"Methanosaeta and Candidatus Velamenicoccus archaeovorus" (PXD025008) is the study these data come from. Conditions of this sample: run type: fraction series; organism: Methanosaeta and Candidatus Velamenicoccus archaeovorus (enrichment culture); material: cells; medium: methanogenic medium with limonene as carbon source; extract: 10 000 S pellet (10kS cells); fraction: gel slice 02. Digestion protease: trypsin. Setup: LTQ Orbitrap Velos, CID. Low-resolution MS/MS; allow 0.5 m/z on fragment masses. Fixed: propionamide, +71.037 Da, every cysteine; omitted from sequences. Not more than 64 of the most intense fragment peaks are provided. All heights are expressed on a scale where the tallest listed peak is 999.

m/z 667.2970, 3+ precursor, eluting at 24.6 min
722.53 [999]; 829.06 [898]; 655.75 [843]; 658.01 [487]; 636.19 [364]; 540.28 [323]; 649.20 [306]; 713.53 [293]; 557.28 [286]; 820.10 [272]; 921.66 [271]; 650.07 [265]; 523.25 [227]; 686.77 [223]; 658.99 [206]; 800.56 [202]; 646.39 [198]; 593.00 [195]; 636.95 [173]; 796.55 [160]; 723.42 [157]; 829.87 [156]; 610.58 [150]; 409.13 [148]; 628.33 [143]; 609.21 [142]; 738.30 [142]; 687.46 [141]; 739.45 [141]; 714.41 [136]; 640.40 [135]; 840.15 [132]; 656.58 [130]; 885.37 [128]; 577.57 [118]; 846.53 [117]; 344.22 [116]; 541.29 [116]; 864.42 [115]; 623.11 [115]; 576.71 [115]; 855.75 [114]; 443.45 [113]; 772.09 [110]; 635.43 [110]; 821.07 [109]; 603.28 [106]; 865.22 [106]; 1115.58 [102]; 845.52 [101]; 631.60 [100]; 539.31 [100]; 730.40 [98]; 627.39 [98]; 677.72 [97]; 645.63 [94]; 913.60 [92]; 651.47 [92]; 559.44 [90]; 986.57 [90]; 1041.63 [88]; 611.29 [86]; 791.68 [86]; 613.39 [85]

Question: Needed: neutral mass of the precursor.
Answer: The calculation (m/z − 1.00728) × 3 returns 1998.869 Da.

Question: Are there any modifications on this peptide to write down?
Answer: Yes, modified as follows: oxidation on M14 and oxidation on M19.

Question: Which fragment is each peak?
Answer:
m/z 344.22: b4
m/z 409.13: y3
m/z 523.25: y4
m/z 539.31: b7-H2O
m/z 540.28: b7-NH3
m/z 541.29: b7-NH3 isotope
m/z 557.28: b7
m/z 593.00: y10(2+)
m/z 611.29: b8-NH3
m/z 628.33: b8
m/z 636.19: y11(2+)
m/z 651.47: y5
m/z 686.77: y12(2+)
m/z 722.53: y13(2+)
m/z 738.30: y6
m/z 772.09: y14(2+)
m/z 796.55: b17(2+)
m/z 800.56: y15(2+)
m/z 829.06: y16(2+)
m/z 840.15: b18(2+)
m/z 864.42: y17(2+)
m/z 885.37: y7
m/z 913.60: b19(2+)
m/z 921.66: y18(2+)
m/z 986.57: b12
m/z 1115.58: b13

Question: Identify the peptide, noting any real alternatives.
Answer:
  ASNAGGVATSGLEM[Oxidation]SQNSM[Oxidation]R | 99%

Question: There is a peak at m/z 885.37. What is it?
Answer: m/z 885.37 is labelled y7, which refers to the last 7 residues (MSQNSMR), charge 1+.

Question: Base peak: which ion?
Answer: m/z: 722.53 | Ion: y13(2+) | Description: the last 13 residues (ATSGLEMSQNSMR), charge 2+

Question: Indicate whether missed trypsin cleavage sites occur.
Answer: The peptide contains none.